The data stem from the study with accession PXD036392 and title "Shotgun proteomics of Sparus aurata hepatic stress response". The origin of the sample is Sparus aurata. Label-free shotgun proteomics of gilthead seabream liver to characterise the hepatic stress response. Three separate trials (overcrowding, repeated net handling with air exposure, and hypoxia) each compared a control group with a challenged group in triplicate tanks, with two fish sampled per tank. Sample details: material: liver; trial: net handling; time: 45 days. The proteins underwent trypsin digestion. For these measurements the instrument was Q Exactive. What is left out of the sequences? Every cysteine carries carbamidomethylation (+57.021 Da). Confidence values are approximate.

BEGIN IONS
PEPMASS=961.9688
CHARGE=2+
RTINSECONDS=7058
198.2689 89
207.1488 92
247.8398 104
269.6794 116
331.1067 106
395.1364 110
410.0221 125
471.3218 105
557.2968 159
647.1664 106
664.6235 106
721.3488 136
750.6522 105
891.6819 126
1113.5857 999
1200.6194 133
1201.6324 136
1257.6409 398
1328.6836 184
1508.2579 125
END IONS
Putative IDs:
- VTCSFAGSPPVVSCWIR (90%)
Theoretical neutral mass: 1921.9179 Da
Precursor mass error: +2.7 ppm
Taxon: Sparus aurata
Residues whose order the peaks leave open: V1-F5, P9-V12, S13-R17
Ions assigned: 721.3488 = y5, 1113.5857 = y9, 557.2968 = y9^2, 1200.6194 = y10 +S, 1257.6409 = y11 +G, 1328.6836 = y12 +A, 395.1364 = internal-CSF, 1201.6324 = y10+i